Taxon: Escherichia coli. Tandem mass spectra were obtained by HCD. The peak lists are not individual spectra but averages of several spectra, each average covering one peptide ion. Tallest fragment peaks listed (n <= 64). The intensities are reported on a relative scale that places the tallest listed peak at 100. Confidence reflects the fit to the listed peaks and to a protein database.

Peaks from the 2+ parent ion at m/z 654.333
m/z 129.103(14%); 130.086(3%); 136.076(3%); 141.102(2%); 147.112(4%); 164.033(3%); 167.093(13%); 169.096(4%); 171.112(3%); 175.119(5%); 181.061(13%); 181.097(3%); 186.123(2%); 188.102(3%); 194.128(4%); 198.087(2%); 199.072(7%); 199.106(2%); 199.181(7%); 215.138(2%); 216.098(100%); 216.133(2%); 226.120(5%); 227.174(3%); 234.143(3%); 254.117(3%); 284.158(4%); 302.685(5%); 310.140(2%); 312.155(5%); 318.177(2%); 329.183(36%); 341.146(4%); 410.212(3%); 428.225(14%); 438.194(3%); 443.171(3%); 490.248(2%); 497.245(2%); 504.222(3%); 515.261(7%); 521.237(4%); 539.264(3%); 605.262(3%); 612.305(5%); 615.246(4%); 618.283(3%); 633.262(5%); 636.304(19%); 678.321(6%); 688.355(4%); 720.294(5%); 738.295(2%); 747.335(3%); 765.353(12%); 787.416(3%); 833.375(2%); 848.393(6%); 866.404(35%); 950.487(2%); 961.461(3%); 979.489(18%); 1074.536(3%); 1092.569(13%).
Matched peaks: 147.112 y1 +K, 234.143 y2 +S, 428.225 y3 +H[Carbamidomethyl], 515.261 y4 +S, 678.321 y5 +Y, 765.353 y6 +S, 866.404 y7 +T, 979.489 y8 +I, 490.248 y8++, 1092.569 y9 +L, 216.098 b2 +SQ, 329.183 b3 +L, 1074.536 b9, 129.103 y1-H2O, 130.086 y1-NH3, 216.133 y2-H2O, 410.212 y3-H2O, 497.245 y4-H2O, 747.335 y6-H2O, 848.393 y7-H2O, 198.087 b2-H2O, 199.072 b2-NH3, 312.155 b3-NH3, 188.102 a2, 199.181 internal-LI-CO, 215.138 internal-IT, 227.174 internal-LI, 136.076 immonium Y
Candidate: SQLITSYSH[Carbamidomethyl]SK, probability 99%
Modifications: carbamidomethylation on H9 | Elemental formula: C56H90N16O20 | Monoisotopic mass: 1306.6517 Da | Bonds covered: 9 of 10 | Taxon: Escherichia coli | Order taken from the database: S1-Q2